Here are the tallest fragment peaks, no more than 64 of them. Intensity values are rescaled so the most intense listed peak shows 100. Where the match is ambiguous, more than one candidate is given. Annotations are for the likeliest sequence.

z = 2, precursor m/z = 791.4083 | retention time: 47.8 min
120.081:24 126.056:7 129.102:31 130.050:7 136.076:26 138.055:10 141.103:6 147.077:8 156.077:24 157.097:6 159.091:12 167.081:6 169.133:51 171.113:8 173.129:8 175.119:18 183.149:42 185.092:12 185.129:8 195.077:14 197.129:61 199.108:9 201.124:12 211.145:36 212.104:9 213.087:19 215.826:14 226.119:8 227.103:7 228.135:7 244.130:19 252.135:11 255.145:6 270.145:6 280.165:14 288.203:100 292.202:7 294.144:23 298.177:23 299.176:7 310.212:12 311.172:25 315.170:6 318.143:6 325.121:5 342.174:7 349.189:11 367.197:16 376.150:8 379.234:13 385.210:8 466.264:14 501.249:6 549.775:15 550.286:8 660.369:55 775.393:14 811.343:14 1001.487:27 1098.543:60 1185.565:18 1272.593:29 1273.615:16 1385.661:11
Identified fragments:
175.119,y1 +R
288.203,y2 +L
660.369,y6
775.393,y7 +D
1001.487,y9 +PE
501.249,y9 2+
1098.543,y10 +P
549.775,y10 2+
1185.565,y11 +S
197.129,b2 +VP
310.212,b3 +L
292.202,b3-H2O
379.234,b4-H2O
466.264,b5-H2O
169.133,a2
157.097,int(SP-CO)
167.081,int(SP-H2O)
171.113,int(GI)
173.129,int(LS-CO)
183.149,int(PL-CO)
185.092,int(SP)
199.108,int(PE-CO)
201.124,int(LS)
211.145,int(PL)
227.103,int(PE)
280.165,int(PLS-H2O)
298.177,int(PLS)
385.210,int(PLSS)
Suggested sequence: VPLSSPPEDGISDLR [0.99]
PTMs: none
Molecular formula: C68H112N18O25
Theoretical neutral mass: 1580.8046 Da
Error: -1.6 ppm
Backbone bonds with an ion: 9 of 14
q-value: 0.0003
Precursor neutral mass: 1580.802 Da
Termini: one end was not made by the enzyme
Order taken from the database: V1-P2, P7-E8, G10-D13

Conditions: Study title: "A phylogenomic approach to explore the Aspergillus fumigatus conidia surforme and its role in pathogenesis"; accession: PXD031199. Experimental condition: material: conidial surface peptides (trypsin shaving); medium: potato dextrose agar. Cleaved with trypsin. The instrument used was Q Exactive HF.